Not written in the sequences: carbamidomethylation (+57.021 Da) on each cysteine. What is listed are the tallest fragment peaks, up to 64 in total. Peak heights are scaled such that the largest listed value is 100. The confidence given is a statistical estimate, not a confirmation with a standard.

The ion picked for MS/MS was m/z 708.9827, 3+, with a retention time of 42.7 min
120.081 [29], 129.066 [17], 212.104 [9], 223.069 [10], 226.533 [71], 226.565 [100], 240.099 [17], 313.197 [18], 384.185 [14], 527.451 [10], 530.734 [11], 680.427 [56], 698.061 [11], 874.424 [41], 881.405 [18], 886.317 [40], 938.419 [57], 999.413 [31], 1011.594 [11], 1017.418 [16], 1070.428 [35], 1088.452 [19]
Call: EQDCSHFLAVGGGSVM[+15.9949]DTAK
Estimated probability: 90%
Competing matches: none
Matched intensity: 49%
Bonds covered: 5 of 19
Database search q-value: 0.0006
Observed mass: 2123.926 Da
What each peak is:
* 120.081 = imm F
* 240.099 = b2-H2O
* 384.185 = y7++
* 874.424 = y10-CH4SO
* 881.405 = y9
* 886.317 = b7-H2O
* 938.419 = y10
* 999.413 = b8-H2O
* 1017.418 = b8
* 1070.428 = b9-H2O
* 1088.452 = b9

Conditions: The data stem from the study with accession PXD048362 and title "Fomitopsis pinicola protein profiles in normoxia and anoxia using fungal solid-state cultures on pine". The material is from Fomitopsis pinicola. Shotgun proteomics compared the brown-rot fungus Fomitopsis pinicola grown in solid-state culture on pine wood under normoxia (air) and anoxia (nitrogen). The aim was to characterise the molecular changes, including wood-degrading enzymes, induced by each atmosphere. Protease: trypsin. The mass spectrometer used for acquisition was Orbitrap Exploris 480.